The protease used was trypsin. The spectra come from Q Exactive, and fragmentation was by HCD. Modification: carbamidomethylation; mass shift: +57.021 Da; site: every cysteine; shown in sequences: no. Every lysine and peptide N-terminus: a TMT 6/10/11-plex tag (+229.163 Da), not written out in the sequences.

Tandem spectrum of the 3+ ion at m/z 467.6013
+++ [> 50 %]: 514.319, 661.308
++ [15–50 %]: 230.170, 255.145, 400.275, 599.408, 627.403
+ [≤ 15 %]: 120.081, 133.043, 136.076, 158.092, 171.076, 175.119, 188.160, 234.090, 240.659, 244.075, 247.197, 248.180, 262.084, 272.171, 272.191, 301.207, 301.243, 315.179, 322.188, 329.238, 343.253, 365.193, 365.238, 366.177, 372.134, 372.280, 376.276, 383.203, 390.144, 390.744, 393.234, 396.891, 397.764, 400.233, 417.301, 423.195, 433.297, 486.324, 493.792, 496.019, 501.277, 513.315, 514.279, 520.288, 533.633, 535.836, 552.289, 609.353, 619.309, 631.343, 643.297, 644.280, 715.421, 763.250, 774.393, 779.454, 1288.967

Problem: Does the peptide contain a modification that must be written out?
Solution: No, there is none to report.

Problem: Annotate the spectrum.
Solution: 175.119 y1 +R; 272.171 y2 +P; 400.233 y3 +Q; 501.277 y4 +T; 661.308 y5 +C; 774.393 y6 +I; 329.238 b1 +V; 400.275 b2 +A; 514.319 b3 +N; 627.403 b4 +I; 158.092 y1-NH3; 255.145 y2-NH3; 383.203 y3-NH3; 643.297 y5-H2O; 644.280 y5-NH3; 301.243 a1; 372.280 a2; 486.324 a3; 599.408 a4; 234.090 int(CT-CO); 244.075 int(CT-H2O); 262.084 int(CT); 372.134 int(CTQ-H2O); 390.144 int(CTQ); 133.043 Imm-C(cam); 230.170 cleaved tag

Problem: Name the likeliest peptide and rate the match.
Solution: VANIICTQPR
Estimated confidence: 99%

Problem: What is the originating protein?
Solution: Putative ATP-dependent RNA helicase DHX57 (DHX57, Q6P158), residues 593 to 602.

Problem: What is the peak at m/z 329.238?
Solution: Ion b1 is the peak at m/z 329.238: the first residue (V), charge 1+.

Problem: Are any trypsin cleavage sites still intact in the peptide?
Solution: No site was missed.

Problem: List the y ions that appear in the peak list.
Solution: y1, y2, y3, y4, y5 and y6.